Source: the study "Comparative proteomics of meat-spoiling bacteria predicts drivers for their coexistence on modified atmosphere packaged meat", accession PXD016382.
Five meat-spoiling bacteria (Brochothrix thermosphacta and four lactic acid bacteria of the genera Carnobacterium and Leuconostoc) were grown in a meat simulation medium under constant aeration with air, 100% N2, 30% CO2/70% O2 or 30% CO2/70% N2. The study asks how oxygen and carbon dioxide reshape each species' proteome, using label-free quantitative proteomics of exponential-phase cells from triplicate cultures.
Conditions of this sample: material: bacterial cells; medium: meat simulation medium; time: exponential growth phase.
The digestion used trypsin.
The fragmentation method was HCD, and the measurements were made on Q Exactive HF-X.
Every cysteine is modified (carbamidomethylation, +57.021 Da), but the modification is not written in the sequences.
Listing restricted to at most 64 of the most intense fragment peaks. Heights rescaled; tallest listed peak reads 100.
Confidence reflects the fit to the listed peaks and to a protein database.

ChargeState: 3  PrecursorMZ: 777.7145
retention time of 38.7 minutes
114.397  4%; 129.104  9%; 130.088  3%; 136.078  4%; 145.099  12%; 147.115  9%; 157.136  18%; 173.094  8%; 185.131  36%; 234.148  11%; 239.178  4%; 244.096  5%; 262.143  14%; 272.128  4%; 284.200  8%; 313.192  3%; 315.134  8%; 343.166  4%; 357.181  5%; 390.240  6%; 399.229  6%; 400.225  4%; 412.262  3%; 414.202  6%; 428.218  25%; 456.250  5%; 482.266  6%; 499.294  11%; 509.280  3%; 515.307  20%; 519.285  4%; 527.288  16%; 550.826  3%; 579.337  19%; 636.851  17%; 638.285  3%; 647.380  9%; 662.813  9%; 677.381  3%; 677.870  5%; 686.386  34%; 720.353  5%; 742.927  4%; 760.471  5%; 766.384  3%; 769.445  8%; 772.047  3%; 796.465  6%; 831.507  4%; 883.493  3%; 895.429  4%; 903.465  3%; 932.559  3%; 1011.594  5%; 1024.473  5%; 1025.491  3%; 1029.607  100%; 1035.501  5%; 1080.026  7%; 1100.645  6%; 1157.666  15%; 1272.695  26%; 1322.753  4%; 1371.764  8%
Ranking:
#1 TAGGELKDGTYTLEEKNFDDK, high, 90%
Mods: none
Molecular formula: C100H155N25O39
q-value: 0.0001
Order taken from the database: T1-A2, G3-L13, N17-D19
Peak identities: 129.104 [y(1)-H2O], 130.088 [y(1)-NH3], 136.078 [immonium Y], 145.099 [a(2)], 147.115 [y(1)], 173.094 [b(2)], 262.143 [y(2)], 638.285 [y(5)], 720.353 [y(19)+++], 766.384 [y(6)], 895.429 [y(7)], 1024.473 [y(8)], 1035.501 [b(19)++], 1080.026 [y(19)++]
Probably mixed in: ALVDGAPTAIKEGVSK (2+), giving 185.131 [b(2)], 234.148 [y(2)], 284.200 [b(3)], 390.240 [y(4)], 399.229 [b(4)], 456.250 [b(5)], 519.285 [y(5)], 527.288 [b(6)], 647.380 [y(6)], 760.471 [y(7)], 831.507 [y(8)], 932.559 [y(9)], 1029.607 [y(10)], 1100.645 [y(11)], 1157.666 [y(12)], 1272.695 [y(13)], 1322.753 [b(14)], 1371.764 [y(14)]